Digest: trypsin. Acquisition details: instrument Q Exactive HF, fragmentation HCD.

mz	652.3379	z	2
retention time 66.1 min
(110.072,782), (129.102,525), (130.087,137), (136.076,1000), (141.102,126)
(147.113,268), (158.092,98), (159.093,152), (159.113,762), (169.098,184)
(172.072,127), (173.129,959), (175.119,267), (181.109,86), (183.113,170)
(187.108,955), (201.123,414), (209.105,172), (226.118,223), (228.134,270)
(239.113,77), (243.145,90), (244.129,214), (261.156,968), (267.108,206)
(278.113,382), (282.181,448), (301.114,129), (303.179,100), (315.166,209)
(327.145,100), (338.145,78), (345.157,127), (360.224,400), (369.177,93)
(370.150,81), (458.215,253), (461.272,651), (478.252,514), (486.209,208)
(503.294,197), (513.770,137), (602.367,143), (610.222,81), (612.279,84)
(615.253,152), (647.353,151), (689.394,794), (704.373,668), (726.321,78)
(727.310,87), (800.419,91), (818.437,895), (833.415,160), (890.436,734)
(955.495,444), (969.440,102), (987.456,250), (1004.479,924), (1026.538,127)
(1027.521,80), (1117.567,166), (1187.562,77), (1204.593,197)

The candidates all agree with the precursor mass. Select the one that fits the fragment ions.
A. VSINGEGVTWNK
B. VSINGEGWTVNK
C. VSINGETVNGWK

B

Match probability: 99%
Matched peaks:
- 129.102: y1-18
- 130.087: y1-17
- 147.113: y1
- 159.093: imm W
- 159.113: a2
- 169.098: b2-18
- 172.072: internal NG
- 173.129: internal SI-28
- 183.113: internal SI-18
- 187.108: b2
- 201.123: internal SI
- 228.134: internal IN
- 243.145: y2-18
- 244.129: y2-17
- 261.156: y2
- 282.181: b3-18
- 301.114: internal NGE
- 315.166: internal SIN
- 327.145: internal GWT-18
- 345.157: internal GWT
- 360.224: y3
- 461.272: y4
- 647.353: y5
- 704.373: y6
- 833.415: y7
- 890.436: y8
- 987.456: y9-17
- 1004.479: y9
- 1117.567: y10
- 1187.562: y11-17
- 1204.593: y11